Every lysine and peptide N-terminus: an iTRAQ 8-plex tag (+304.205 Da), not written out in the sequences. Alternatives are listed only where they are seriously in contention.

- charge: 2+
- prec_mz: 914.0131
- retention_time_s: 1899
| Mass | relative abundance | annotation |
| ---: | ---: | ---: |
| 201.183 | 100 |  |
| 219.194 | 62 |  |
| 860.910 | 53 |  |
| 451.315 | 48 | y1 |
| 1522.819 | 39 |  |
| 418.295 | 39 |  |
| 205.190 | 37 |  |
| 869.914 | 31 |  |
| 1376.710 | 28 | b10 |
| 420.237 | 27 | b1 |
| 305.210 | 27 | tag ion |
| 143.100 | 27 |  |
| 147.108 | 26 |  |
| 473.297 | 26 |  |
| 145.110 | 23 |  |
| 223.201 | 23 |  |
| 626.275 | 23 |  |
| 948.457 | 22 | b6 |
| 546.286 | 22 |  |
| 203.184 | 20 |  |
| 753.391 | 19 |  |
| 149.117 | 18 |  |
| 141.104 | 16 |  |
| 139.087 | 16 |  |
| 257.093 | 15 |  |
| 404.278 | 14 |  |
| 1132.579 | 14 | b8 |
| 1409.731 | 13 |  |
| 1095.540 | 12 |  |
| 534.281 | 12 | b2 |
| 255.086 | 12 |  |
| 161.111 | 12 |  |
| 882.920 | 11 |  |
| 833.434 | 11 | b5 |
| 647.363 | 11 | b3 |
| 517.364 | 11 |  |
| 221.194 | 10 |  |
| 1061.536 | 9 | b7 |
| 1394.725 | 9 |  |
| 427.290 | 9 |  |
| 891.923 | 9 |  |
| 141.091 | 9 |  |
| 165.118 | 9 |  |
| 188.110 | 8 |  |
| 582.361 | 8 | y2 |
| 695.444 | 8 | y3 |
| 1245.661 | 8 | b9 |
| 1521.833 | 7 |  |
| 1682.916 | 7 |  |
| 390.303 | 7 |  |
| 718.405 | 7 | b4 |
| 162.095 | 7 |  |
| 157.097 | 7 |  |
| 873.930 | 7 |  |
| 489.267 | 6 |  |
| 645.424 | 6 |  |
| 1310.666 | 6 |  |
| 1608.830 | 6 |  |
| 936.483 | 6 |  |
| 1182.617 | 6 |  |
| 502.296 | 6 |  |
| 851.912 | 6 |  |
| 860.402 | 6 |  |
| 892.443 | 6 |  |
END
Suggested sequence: DNLADDLALMK
ID confidence: very strong, 99%
Mods: only the fixed ones | Chemical formula: C65[13C]14H135N19[15N]2O25S | Theoretical neutral mass: 1826.0069 Da | Bond coverage: 10 of 10 | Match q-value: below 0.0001 | Source protein: Peripherin (A0A3Q1EPX6) | Protein's organism: Acanthochromis polyacanthus | Neutral mass: 1826.012 Da

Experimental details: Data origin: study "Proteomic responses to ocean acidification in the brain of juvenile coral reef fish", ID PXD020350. In terms of species, the sample is from Acanthochromis polyacanthus. Sample conditions: material: whole brain; time: juvenile, 5 weeks old; extract: protein, tryptic peptides, SCX fractionated; mixed channels: control and elevated CO2 (short-term, long-term, inter-generational) for sensitive and tolerant parental phenotypes. The digestion used trypsin. Instrument = Q Exactive HF.